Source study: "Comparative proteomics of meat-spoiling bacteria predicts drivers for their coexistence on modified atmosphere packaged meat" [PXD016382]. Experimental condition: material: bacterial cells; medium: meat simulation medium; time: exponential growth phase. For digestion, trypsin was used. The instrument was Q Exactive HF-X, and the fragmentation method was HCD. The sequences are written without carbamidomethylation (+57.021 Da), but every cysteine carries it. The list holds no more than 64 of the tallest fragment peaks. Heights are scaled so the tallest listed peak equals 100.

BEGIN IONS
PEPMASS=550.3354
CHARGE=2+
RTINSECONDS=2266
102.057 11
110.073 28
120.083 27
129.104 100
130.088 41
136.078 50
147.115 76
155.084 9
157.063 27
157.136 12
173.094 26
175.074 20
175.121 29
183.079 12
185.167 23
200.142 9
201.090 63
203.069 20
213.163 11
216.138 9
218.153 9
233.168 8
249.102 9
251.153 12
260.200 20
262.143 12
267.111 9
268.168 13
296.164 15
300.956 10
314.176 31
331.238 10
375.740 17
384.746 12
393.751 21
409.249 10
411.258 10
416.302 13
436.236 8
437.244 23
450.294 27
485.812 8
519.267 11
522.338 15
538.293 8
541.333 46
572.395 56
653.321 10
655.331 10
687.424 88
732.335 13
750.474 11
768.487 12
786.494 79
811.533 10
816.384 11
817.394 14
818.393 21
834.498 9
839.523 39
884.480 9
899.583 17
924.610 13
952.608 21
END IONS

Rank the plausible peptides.
1. EAIVDGVIKR (high, 99%)

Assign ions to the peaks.
* 175.121 = y1
* 416.302 = y3
* 572.395 = y5
* 687.424 = y6
* 786.494 = y7
* 393.751 = y7++
* 899.583 = y8
* 450.294 = y8++
* 485.812 = y9++
* 201.090 = b2
* 314.176 = b3
* 768.487 = y7-H2O
* 384.746 = y7-H2O++
* 952.608 = y9-H2O
* 183.079 = b2-H2O
* 296.164 = b3-H2O
* 102.057 = a1
* 173.094 = a2
* 541.333 = parent-H2O++

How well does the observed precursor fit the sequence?
The calculated m/z comes out at 550.3271, for an error of +15.0 ppm.

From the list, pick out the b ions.
b2 and b3.